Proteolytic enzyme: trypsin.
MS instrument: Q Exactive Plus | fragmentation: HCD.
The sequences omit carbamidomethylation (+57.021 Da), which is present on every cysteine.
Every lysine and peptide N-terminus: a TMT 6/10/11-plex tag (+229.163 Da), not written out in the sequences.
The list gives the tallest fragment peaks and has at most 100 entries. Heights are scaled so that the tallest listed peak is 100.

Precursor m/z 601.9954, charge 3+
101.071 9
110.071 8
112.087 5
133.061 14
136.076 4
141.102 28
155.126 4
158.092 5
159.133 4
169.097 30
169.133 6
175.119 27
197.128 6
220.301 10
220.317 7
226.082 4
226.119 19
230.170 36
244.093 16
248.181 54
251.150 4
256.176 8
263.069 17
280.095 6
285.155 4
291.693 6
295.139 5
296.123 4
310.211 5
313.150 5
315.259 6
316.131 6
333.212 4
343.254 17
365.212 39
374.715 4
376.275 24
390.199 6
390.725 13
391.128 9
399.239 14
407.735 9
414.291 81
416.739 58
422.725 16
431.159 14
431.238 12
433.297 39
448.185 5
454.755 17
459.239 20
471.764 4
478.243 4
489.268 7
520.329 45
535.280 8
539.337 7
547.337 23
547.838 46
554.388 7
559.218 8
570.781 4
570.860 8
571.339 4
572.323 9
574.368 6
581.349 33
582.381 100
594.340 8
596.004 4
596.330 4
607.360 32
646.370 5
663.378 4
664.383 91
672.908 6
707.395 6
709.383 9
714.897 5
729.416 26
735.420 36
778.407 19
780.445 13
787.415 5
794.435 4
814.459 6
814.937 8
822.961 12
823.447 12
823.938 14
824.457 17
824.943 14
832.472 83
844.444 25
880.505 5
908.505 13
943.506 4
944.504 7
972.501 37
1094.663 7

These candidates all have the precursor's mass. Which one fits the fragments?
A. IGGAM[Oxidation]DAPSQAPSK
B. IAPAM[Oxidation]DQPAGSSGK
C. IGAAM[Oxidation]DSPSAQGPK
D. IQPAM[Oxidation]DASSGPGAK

Choice B (IAPAM[Oxidation]DQPAGSSGK). Number of matched b and y ions: 2 for A, 14 for B, 2 for C and 5 for D.

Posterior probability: 99%
Ions assigned: b4 at 582.381 | y5 at 664.383 | y7 at 832.472 | b2 at 414.291 | y7^2 at 416.739 | y3 at 520.329 | y2 at 433.297 | b7 at 972.501 | intact tag at 230.170 | y6 at 735.420 | y4 at 607.360 | internal AP at 169.097 | internal AP-CO at 141.102 | b5 at 729.416 | b6 at 844.444 | y1 at 376.275 | internal QP at 226.119 | internal M[Oxidation]D at 263.069 | b1 at 343.254 | internal DQ at 244.093 | internal PAM[Oxidation]D at 431.159 | b6-CH4SO at 780.445 | b7-CH4SO at 908.505 | internal M[Oxidation]DQ at 391.128 | imm(Q) at 101.071 | y7-H2O^2 at 407.735 | internal PAM[Oxidation]DQ at 559.218 | a4 at 554.388 | a7 at 944.504 | a1 at 315.259 | y7-H2O at 814.459 | internal PAM[Oxidation] at 316.131 | internal PAGS at 313.150 | y5-H2O at 646.370 | y8-H2O^2 at 471.764 | y8-NH3 at 943.506